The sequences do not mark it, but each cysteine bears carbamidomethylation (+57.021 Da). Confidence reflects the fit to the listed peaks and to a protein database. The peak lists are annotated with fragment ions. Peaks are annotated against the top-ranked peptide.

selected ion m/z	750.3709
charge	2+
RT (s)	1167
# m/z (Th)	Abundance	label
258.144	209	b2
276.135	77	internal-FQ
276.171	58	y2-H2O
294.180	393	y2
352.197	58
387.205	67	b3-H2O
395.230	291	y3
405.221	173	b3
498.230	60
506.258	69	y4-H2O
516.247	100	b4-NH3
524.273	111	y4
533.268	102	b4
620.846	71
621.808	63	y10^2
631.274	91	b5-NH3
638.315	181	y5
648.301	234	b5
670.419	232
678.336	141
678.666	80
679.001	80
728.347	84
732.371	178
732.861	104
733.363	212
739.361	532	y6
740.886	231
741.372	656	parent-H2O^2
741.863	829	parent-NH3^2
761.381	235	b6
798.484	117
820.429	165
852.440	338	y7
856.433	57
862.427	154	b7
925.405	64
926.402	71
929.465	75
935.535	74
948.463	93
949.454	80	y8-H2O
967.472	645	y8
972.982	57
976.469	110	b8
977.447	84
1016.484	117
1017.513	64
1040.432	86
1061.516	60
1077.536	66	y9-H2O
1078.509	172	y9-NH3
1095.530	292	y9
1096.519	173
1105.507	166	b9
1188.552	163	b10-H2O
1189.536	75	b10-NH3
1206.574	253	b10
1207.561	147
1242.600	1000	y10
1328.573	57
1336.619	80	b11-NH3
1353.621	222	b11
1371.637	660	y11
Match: KEFQDITNETFK, probability 99%
PTMs: none
Calculated mass: 1498.7304 Da
Bonds covered: 11 of 11
Source protein: Alkyl hydroperoxide reductase C (ahpC, Q1DC07)
Protein's organism: Myxococcus xanthus
Precursor neutral mass: 1498.727 Da
Termini: one end was not made by the enzyme

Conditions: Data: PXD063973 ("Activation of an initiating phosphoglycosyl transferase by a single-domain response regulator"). Taxon: Myxococcus xanthus DK 1622. Sample conditions: strain: DK1622 background; material: cells. The digesting enzyme was trypsin. Instrument: Orbitrap Exploris 480, HCD.